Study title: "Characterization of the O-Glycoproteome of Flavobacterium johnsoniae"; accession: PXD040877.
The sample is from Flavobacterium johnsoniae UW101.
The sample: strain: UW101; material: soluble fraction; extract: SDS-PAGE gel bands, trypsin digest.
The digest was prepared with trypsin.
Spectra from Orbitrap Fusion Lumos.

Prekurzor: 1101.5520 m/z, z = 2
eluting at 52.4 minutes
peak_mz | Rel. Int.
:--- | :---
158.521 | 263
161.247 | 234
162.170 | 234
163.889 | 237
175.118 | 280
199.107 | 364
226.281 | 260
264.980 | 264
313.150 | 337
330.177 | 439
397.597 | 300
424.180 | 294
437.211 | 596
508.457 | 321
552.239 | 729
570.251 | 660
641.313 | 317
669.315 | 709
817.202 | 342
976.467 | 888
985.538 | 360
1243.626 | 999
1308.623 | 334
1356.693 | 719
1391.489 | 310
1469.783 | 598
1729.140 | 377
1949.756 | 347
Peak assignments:
175.118,y1 +R
437.211,y3 +FD
552.239,y4 +D
976.467,y8
199.107,b2 +[+26.0157]-TA
313.150,b3 +N
570.251,b5 +QE
669.315,b6 +V
1243.626,y11-CH4SO
1469.783,y13-CH4SO
424.180,b4-NH3
Candidate peptides:
1) [+26.0157]-TANQEVLLAM[+15.9949]LPVLDDFDR	40%
Neutral mass: 2201.089 Da